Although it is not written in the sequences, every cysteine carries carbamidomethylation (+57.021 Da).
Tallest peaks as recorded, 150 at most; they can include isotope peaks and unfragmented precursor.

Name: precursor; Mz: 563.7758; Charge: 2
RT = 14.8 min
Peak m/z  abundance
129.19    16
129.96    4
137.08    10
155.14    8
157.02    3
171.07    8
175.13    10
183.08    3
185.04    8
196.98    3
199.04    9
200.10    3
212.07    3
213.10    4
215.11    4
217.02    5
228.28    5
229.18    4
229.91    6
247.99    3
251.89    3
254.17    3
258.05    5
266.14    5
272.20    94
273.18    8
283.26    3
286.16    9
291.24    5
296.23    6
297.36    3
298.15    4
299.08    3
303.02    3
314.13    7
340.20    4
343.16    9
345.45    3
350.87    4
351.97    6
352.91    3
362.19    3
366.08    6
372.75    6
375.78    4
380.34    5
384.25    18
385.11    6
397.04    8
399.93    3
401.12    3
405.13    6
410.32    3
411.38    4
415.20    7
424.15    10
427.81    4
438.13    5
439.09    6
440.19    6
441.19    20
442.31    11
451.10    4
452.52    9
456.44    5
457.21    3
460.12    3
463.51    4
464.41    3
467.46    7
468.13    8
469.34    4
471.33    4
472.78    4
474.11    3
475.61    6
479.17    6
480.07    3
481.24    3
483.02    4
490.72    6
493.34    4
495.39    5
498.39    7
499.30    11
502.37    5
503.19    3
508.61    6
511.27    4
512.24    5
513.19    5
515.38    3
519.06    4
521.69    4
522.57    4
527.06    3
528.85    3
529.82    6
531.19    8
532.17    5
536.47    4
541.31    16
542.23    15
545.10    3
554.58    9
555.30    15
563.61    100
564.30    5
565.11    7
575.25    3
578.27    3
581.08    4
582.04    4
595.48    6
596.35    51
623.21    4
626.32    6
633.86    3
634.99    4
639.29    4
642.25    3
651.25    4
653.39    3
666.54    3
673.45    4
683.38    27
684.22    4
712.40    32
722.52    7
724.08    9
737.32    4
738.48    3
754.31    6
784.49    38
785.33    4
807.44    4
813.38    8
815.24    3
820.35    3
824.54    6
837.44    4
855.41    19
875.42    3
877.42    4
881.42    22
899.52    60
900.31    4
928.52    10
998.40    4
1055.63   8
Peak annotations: 129.19: b2, 137.08: y1-18, 155.14: y1, 283.26: y2, 343.16: b4, 384.25: y3, 385.11: y3 isotope, 441.19: y8-18^2, 499.30: y4, 531.19: b6, 596.35: y5, 683.38: y6, 684.22: y6 isotope, 784.49: y7, 785.33: y7 isotope, 881.42: y8-18, 899.52: y8, 1055.63: y10
Best candidate: AGVDTSPDTQK(+8)
How sure: very high, 99%
PTMs: a heavy SILAC label on K11 | Protein: Thioredoxin reductase 2, mitochondrial (TXNRD2, Q9NNW7) | Protein positions: 330-340 | Measured neutral mass: 1125.537 Da | Stretches of unproven order: none

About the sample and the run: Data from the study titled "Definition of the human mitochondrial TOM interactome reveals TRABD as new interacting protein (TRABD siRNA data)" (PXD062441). Sample from Homo sapiens. Conditions of this sample: strain: HEK293 Flp-In T-REx; material: whole cell lysate; medium: SILAC DMEM high glucose with 10% dialyzed FBS; time: 72 h after siRNA transfection; silac mix: TRABD siRNA versus non-targeting siRNA. Cleavage enzyme: trypsin. MS2 spectra: HCD, acquired on Orbitrap Ascend. Expect fragment mass errors of up to 0.5 m/z.